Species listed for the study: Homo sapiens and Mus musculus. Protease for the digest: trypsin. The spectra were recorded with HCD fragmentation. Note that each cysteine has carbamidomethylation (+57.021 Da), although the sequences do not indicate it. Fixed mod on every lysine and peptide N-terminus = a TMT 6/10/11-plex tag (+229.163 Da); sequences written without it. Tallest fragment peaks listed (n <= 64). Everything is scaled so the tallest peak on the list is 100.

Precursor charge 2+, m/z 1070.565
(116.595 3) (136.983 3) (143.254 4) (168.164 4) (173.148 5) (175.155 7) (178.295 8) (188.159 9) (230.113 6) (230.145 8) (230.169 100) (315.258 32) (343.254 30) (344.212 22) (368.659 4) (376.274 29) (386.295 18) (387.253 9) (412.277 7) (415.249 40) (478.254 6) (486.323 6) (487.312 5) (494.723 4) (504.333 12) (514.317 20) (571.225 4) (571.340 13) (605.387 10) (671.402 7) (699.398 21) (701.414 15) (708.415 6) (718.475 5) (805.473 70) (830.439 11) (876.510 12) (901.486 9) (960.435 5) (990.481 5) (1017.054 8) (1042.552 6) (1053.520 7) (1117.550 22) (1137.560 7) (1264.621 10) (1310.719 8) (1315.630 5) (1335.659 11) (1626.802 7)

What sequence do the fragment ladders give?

The precursor is at m/z 1070.565, its charge is 2+, and its neutral mass is 2139.115 Da.

The y series is read from the C-terminus and starts from water plus a proton (19.018):
y1 376.274: +357.256 = K(+229.16)
y2 504.333: +128.059 = Q
y4 708.415: +204.082 = maybe F + G; order not shown
y5 805.473: +97.058 = P
y6 876.510: +71.037 = A
y 1626.802: +750.292 = an unassigned stretch
From the end of the y ladder to the whole peptide (MH+): 513.32 = maybe Q + R, after taking off the terminal +229.16; order not shown

b ions: N-terminus first, starting mass one proton (1.007):
b1 344.212: +343.205 = N with the terminal +229.16
b2 415.249: +71.037 = A
b3 514.317: +99.068 = V
b4 571.340: +57.023 = G
b5 699.398: +128.058 = Q
b6 830.439: +131.041 = M
b7 901.486: +71.047 = A
b9 1117.550: +216.064 = maybe D + T, or E + S; order not shown
b10 1264.621: +147.071 = F
b11 1335.659: +71.038 = A

These steps get as far as NAVGQMA<gap 216.064>FAP<gap 204.082>QK, leaving the gaps open.

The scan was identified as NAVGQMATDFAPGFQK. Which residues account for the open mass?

216.064: TD, 216.075 by calculation
204.082: GF, 204.090 by calculation
The peptide's calculated mass is 2139.119 Da.

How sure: confident, 99%
Assigned peaks:
* 230.169 = whole tag
* 344.212 = b1
* 376.274 = y1
* 387.253 = a2
* 415.249 = b2
* 486.323 = a3
* 487.312 = y2-NH3
* 504.333 = y2
* 514.317 = b3
* 571.340 = b4
* 671.402 = a5
* 699.398 = b5
* 708.415 = y4
* 805.473 = y5
* 830.439 = b6
* 876.510 = y6
* 901.486 = b7
* 1117.550 = b9
* 1264.621 = b10
* 1335.659 = b11
* 1626.802 = y13